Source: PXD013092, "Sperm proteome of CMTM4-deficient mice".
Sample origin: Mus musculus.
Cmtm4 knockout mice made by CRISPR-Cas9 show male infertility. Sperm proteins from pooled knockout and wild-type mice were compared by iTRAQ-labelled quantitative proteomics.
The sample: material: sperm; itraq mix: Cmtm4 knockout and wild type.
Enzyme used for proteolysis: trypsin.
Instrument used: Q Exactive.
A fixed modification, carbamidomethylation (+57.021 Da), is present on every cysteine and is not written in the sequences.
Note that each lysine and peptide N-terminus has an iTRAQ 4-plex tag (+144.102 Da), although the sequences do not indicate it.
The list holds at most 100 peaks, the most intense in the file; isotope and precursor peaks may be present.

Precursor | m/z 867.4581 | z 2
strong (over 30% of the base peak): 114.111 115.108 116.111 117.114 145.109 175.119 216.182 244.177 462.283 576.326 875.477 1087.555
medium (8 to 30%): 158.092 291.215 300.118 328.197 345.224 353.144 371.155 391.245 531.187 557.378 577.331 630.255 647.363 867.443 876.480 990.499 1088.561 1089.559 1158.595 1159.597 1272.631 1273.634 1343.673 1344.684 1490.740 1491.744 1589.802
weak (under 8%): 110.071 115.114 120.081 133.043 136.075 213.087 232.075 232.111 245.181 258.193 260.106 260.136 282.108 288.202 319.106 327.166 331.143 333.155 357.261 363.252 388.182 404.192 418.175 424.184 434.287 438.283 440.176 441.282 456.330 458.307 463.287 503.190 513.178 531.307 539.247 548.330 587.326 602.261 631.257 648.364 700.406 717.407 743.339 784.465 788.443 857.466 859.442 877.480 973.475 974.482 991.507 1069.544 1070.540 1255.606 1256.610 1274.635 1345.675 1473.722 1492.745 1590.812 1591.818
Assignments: 114.111 is reporter ion, 115.108 is reporter ion, 115.114 is reporter ion, 116.111 is reporter ion, 117.114 is reporter ion, 120.081 is imm F, 133.043 is imm C(cam), 145.109 is whole tag, 158.092 is y1-NH3, 175.119 is y1, 213.087 is int. PD, 216.182 is a1, 232.075 is int. AC, 232.111 is int. CV-CO, 244.177 is b1, 245.181 is b1 isotope, 260.106 is int. CV, 282.108 is int. PDS-H2O, 288.202 is y2, 300.118 is int. PDS, 319.106 is int. SAC, 328.197 is y3-NH3, 331.143 is int. ACV, 333.155 is int. FAN, 345.224 is y3, 363.252 is a2, 371.155 is int. APDS, 391.245 is b2, 404.192 is int. FANA, 418.175 is int. SACV, 434.287 is a3, 441.282 is y4-NH3, 458.307 is y4, 462.283 is b3, 463.287 is b3 isotope, 531.187 is int. PDSAC, 548.330 is a4, 557.378 is y5, 576.326 is b4, 577.331 is b4 isotope, 630.255 is int. PDSACV, 631.257 is int. PDSACV isotope, 647.363 is b5, 648.364 is b5 isotope, 717.407 is y6, 788.443 is y7, 857.466 is y8-H2O, 859.442 is b7, 875.477 is y8, 876.480 is y8 isotope, 877.480 is y8 2nd isotope, 973.475 is y9-NH3, 974.482 is y9-NH3 isotope, 990.499 is y9, 991.507 is y9 isotope, 1069.544 is y10-H2O, 1070.540 is y10-H2O isotope, 1087.555 is y10, 1088.561 is y10 isotope, 1089.559 is y10 2nd isotope, 1158.595 is y11, 1159.597 is y11 isotope, 1255.606 is y12-NH3, 1256.610 is y12-NH3 isotope, 1272.631 is y12, 1273.634 is y12 isotope, 1274.635 is y12 2nd isotope, 1343.673 is y13, 1344.684 is y13 isotope, 1473.722 is y14-NH3, 1490.740 is y14, 1491.744 is y14 isotope, 1492.745 is y14 2nd isotope
Possible peptides: {"VFANAPDSACVIGLR": "99%"}
Precursor mass error: -2.1 ppm; Explained intensity: 88%; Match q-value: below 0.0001; Taxon: Mus musculus; Neutral mass: 1732.902 Da; Order not fixed by the main ion series: none